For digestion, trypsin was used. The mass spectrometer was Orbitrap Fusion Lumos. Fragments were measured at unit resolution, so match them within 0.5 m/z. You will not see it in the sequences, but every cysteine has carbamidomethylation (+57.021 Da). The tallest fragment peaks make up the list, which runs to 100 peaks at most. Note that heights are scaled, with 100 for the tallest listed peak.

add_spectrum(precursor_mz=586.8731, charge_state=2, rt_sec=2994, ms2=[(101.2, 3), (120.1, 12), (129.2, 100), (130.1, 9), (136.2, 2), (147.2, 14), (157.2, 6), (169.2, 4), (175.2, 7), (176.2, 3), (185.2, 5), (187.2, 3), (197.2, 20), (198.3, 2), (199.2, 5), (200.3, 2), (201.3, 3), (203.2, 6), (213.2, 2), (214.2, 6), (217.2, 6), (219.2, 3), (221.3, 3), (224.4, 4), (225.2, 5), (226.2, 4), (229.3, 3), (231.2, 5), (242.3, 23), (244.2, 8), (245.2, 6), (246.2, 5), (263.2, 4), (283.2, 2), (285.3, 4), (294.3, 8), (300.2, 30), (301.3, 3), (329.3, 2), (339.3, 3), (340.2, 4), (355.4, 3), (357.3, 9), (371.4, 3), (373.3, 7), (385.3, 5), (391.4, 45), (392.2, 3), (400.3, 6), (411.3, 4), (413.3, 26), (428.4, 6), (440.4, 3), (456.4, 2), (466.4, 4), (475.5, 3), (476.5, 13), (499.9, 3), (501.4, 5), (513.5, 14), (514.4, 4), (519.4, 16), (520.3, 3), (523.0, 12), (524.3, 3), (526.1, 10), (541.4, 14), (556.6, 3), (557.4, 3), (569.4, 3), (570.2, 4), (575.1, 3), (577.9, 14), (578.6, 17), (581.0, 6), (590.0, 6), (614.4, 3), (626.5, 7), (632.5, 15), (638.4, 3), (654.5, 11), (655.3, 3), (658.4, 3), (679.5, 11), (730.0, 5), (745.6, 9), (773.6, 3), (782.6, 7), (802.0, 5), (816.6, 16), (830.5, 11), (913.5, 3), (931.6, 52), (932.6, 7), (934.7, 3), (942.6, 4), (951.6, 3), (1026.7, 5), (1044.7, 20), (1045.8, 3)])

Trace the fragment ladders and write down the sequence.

With a charge of 2+, the precursor at m/z 586.8731 amounts to 1171.732 Da as a neutral molecule.

With water plus a proton (19.018) as the starting point, the y ladder from the C-terminus reads:
y1 147.2: +128.2 = K/Q
y2 294.3: +147.1 = F
y3 391.4: +97.1 = P
y4 519.4: +128.0 = K/Q
y5 632.5: +113.1 = L/I
y6 745.6: +113.1 = L/I
y7 816.6: +71.0 = A
y8 931.6: +115.0 = D
y9 1044.7: +113.1 = L/I
The last y ion falls 128.0 short of MH+, which corresponds to K/Q

Here is the b series, read from the N-terminus and starting from a proton (1.007):
b2 242.3: +241.3 = a gap that could be K/Q + L/I
b3 357.3: +115.0 = D
b4 428.4: +71.1 = A
b5 541.4: +113.0 = L/I
b6 654.5: +113.1 = L/I
b7 782.6: +128.1 = K/Q
Remaining mass between the last b ion and MH+ - H2O: 372.1 = tentatively W + W

The assignment is KIDAIIKPFK, and calculation gives its mass as 1171.733 Da. Note that the steps do not separate L from I or K from Q.

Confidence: 99%
Labelled peaks:
101.2: a1
120.1: immonium F
129.2: y1-H2O
147.2: y1
214.2: a2
225.2: b2-NH3
242.3: b2
294.3: y2
329.3: a3
339.3: b3-H2O
340.2: b3-NH3
357.3: b3
391.4: y3
392.2: y3 13C
400.3: a4
411.3: b4-NH3
428.4: b4
519.4: y4
520.3: y4 13C
523.0: y9^2
541.4: b5
577.9: prec-H2O^2
632.5: y5
654.5: b6
655.3: b6 13C
745.6: y6
782.6: b7
816.6: y7
931.6: y8
932.6: y8 13C
1044.7: y9
1045.8: y9 13C